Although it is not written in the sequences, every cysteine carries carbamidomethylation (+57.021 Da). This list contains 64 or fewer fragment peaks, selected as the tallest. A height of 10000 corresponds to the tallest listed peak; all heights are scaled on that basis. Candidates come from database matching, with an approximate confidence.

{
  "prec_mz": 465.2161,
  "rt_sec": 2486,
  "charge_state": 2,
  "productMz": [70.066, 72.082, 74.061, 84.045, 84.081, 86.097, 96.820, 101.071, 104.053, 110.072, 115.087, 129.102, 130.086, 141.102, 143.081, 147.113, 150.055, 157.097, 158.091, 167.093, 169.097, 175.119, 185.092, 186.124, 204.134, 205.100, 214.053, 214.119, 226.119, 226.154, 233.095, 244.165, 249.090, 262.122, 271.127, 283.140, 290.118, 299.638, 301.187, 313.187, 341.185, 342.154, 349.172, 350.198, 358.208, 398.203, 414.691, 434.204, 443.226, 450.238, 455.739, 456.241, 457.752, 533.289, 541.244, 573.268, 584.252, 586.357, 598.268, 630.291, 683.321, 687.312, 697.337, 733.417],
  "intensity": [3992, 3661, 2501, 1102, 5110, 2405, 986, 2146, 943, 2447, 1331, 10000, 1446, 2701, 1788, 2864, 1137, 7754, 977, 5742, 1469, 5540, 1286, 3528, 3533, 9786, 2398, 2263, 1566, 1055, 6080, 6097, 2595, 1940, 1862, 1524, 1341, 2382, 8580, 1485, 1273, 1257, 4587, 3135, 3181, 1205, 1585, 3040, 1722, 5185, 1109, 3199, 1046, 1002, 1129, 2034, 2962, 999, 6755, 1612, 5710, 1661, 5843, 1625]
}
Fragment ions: y1 +R at 175.119, y4 +HNS(+27.99) at 541.244, y4^2+ at 271.127, y5 +G at 598.268, y5^2+ at 299.638, y6 +V at 697.337, y6^2+ at 349.172, y7^2+ +M at 414.691, b2 +TM at 233.095, y1-17 at 158.091, y4-18^2+ at 262.122, a1 at 74.061, a2 at 205.100, V immonium at 72.082, M immonium at 104.053, H immonium at 110.072
Possible identities:
- TMVGHNS(+27.99)R | 85%
Modified residues: formylation on S7
Monoisotopic mass: 928.4185 Da
Share of listed intensity explained: 31%
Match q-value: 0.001

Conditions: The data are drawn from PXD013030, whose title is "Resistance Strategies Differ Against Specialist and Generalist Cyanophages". The sample: organism: Synechococcus; treatment: uninfected. Enzyme: trypsin. For these measurements the instrument was Q Exactive and fragmentation was done by HCD.